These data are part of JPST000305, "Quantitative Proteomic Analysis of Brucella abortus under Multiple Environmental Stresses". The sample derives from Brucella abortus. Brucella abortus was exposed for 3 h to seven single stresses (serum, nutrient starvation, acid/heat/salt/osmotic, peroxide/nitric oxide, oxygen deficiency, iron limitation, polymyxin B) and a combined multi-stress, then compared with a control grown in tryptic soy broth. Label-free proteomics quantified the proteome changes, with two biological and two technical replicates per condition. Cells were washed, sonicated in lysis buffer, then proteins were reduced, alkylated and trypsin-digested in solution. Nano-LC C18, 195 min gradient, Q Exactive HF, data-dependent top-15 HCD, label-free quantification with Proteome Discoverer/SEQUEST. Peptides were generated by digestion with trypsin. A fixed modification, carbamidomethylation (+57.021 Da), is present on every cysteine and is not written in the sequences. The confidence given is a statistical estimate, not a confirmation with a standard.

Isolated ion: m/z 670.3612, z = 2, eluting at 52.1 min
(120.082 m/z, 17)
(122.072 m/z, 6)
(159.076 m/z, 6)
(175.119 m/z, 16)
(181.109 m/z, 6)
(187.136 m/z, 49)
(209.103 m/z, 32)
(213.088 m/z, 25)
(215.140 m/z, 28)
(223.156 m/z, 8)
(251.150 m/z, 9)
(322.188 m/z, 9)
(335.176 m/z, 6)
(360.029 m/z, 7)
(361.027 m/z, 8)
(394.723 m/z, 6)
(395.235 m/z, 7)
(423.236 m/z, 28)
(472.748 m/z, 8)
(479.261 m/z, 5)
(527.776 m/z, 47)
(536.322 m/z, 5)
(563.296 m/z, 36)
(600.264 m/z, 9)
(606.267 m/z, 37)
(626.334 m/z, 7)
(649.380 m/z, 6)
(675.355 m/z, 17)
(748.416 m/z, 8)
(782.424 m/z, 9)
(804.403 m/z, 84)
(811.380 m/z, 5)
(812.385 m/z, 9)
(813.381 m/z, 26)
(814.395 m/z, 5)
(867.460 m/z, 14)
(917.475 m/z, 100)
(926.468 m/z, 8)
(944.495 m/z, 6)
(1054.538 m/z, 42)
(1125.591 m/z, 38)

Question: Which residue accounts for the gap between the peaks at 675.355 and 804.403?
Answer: Observed difference: 129.048. Matching residue: glutamate (E). Residue mass: 129.043.

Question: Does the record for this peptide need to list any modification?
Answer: Negative.

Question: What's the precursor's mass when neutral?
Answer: First m/z − 1.00728, then × 2: 1338.708 Da.

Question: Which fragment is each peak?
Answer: 175.12 y1 +R, 675.36 y5, 804.40 y6 +E, 1054.54 y8 +HI, 527.78 y8++, 1125.59 y9 +A, 563.30 y9++, 215.14 b2 +TL, 423.24 b4 +AH, 536.32 b5 +I, 181.11 internal AH-CO, 209.10 internal AH, 223.16 internal HI-CO, 251.15 internal HI, 322.19 internal LAH

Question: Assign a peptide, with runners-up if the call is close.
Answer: TLAHIENWLSR
Confidence in the match: firm

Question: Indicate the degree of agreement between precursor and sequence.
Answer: With a calculated m/z of 670.3595, the error comes to +2.5 ppm.

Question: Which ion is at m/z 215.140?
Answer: The signal at m/z 215.140 is annotated b2: the first 2 residues (TL), charge 1+.